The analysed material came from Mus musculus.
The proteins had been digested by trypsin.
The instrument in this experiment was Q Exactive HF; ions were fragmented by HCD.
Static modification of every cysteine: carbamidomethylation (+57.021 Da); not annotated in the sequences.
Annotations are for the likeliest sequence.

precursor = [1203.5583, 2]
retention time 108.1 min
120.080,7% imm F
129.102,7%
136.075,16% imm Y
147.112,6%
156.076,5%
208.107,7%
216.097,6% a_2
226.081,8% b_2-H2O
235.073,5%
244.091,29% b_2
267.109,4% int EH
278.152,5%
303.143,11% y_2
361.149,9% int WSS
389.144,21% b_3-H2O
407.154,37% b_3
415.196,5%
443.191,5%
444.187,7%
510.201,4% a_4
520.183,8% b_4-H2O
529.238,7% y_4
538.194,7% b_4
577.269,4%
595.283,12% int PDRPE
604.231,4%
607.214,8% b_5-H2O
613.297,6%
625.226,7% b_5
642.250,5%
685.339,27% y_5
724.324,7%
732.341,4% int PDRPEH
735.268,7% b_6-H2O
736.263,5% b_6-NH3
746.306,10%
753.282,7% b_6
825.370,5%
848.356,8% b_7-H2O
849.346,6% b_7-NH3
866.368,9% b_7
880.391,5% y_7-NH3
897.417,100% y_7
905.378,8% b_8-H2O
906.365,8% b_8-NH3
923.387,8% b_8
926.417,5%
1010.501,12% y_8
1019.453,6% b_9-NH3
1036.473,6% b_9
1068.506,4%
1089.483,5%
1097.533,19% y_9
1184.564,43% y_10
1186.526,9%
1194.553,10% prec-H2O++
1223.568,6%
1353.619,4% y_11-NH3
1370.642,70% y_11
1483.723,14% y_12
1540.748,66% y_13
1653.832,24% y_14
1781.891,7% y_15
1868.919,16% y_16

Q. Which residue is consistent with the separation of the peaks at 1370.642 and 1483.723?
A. The peaks are 113.081 apart, matching leucine or isoleucine (L/I) with residue mass 113.084.

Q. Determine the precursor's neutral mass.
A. (m/z − 1.00728) × 2 = 2405.102 Da.

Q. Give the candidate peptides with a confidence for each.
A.
- ENYMSQLGIWSSIPDRPEHF (prob. 99%)

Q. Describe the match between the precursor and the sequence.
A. Theory gives m/z 1203.5628; the error is then -3.7 ppm.

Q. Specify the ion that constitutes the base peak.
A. The signal at m/z 897.417 is annotated y_7: the last 7 residues (PDRPEHF), charge 1+.

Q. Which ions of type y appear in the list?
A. y2, y4, y5, y7, y8, y9, y10, y11, y12, y13, y14, y15 and y16.

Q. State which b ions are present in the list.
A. b2, b3, b4, b5, b6, b7, b8 and b9.